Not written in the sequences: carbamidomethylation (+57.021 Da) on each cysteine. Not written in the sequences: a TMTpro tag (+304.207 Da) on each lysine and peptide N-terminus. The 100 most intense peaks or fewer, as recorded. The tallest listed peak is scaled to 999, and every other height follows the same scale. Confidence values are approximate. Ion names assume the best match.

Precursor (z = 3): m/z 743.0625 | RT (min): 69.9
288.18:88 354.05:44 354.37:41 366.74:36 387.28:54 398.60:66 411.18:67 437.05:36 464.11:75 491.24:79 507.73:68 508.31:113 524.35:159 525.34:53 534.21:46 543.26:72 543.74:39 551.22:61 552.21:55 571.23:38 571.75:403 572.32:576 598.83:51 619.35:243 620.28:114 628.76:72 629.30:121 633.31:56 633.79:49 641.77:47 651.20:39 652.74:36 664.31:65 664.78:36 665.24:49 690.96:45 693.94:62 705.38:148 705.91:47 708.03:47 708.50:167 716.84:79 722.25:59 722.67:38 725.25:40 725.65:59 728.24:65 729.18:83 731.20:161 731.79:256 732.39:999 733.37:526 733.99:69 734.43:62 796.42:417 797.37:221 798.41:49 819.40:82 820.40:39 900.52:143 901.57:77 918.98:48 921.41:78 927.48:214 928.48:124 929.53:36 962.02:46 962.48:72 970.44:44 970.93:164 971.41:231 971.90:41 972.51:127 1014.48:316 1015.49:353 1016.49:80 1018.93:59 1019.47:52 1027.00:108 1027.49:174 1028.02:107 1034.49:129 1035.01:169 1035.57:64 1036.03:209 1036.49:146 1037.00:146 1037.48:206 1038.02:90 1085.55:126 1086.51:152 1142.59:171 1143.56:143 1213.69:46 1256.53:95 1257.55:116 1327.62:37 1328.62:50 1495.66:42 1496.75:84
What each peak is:
288.18: y2
387.28: y3
524.35: y4
796.42: y7
927.48: y8
1014.48: y9
507.73: y9++
571.75: y11++
1256.53: y12
629.30: y12++
1327.62: y13
664.31: y13++
1495.66: y15
491.24: b1
619.35: b2
732.39: b3
900.52: b5
971.41: b6
1213.69: b9
970.93: b16++
1027.49: b17++
1085.55: y10 or b7
1142.59: y11 or b8
525.34: y4 isotope
620.28: b2 isotope
733.37: b3 isotope
797.37: y7 isotope
901.57: b5 isotope
928.48: y8 isotope
Candidate: WQIPAANGASMGSQHVLR
Chance of being right: 99%
PTMs: only the fixed ones; Formula: C91[13C]7H156N28[15N]2O27S; Theoretical neutral mass: 2226.1652 Da; Share of listed intensity explained: 46%; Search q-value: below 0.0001; Species: Streptomyces formicae; Precursor neutral mass: 2226.166 Da; Order taken from the database: P4-A5, G8-A9, G12-Q14

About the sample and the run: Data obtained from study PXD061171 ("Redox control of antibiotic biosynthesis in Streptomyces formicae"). The sample was sourced from Streptomyces formicae. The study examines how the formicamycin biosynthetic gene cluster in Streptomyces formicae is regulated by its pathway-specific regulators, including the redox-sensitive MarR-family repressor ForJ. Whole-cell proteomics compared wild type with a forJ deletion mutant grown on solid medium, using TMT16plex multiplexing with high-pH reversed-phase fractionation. Conditions of this sample: material: whole-cell biomass; medium: SFM agar; time: 5 days growth. Proteins were proteolysed with trypsin. Instrument: Orbitrap Eclipse; fragmentation: CID. MS2 resolution: low (0.5 m/z tolerance).